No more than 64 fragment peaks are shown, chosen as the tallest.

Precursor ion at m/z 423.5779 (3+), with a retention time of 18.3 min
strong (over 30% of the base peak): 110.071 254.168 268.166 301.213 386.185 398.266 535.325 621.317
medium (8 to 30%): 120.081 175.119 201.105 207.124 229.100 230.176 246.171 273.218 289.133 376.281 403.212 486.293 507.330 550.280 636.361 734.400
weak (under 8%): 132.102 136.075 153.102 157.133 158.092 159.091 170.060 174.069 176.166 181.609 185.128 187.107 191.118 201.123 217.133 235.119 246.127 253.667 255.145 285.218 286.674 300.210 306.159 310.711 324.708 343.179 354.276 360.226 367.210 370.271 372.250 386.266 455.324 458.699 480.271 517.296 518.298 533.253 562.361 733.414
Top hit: (+229.16)-APHIAFPMR
Estimated probability: 99%
Monoisotopic mass: 1267.7062 Da
Precursor mass error: +4.4 ppm
Bond coverage: 8 of 8
Taxon: Escherichia coli
Measured neutral mass: 1267.712 Da
Termini: one end was not made by the enzyme
Stretches of unproven order: none
Peak assignments:
y1 175.119
y2 306.159
y3 403.212
y4 550.280
y5 621.317
y6 734.400
b1 301.213
b2 398.266
b3 535.325
b3^2 268.166
b4^2 324.708
b5^2 360.226
y1-17 158.092
y2-17 289.133
y3-17 386.185
y4-17 533.253
a2 370.271
a3 507.330
internal IA-28 157.133
internal IA 185.128
internal PM-28 201.105
internal PH-28 207.124
internal PM 229.100
internal PH 235.119
imm(H) 110.071
imm(F) 120.081

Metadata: The sample material stems from Escherichia coli. Conditions of this sample: strain: DH5-alpha; material: cell lysate digest; medium: LB broth. Protein cleavage by trypsin. Precursors were fragmented using HCD; instrument: Orbitrap Fusion.